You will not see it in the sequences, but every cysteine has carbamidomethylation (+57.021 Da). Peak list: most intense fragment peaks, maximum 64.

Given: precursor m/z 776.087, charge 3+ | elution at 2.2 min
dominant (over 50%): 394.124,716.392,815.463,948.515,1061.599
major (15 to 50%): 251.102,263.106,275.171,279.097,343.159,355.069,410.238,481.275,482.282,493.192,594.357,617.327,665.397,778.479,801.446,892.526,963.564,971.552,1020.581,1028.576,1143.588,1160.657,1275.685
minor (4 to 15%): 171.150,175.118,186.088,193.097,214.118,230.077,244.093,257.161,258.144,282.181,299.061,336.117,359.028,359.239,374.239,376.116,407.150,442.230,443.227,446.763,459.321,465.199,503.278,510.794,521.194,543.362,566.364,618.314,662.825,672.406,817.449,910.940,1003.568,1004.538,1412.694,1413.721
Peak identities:
- y2, 275.171
- y3, 374.239
- y4, 503.278
- y5, 617.327
- y6, 716.392
- y7, 815.463
- y9, 971.552
- y10, 1028.576
- y11, 1143.588
- b3, 282.181
- b5, 481.275
- b6, 594.357
- b7, 665.397
- b8, 778.479
- b9, 892.526
- b10, 963.564
- b11, 1020.581
- b15, 1412.694
- y2-H2O, 257.161
- y2-NH3, 258.144
- b11-NH3, 1003.568
- a6, 566.364
- int. NA, 186.088
- int. VN, 214.118
- int. DGG, 230.077
- int. NE, 244.093
- int. YD-CO, 251.102
- int. YD, 279.097
- int. GYD, 336.117
- int. VNE, 343.159
- int. PLAQ, 410.238
- int. VVNE, 442.230
First choice: APLAQIAINAGYDGGVVVNEVQK, probability 98%
Modified residues: none | Explained intensity: 54% | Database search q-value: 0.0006 | Protein match: Chaperonin GroEL (groEL, Q9ZN50) | Species: Helicobacter pylori | Measured neutral mass: 2325.239 Da | Stretches of unproven order: A1-L3, A4-Q5, Q22-K23

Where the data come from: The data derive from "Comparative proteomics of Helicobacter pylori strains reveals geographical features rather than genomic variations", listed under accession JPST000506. Sample details: organism: Helicobacter pylori. The protease used was trypsin.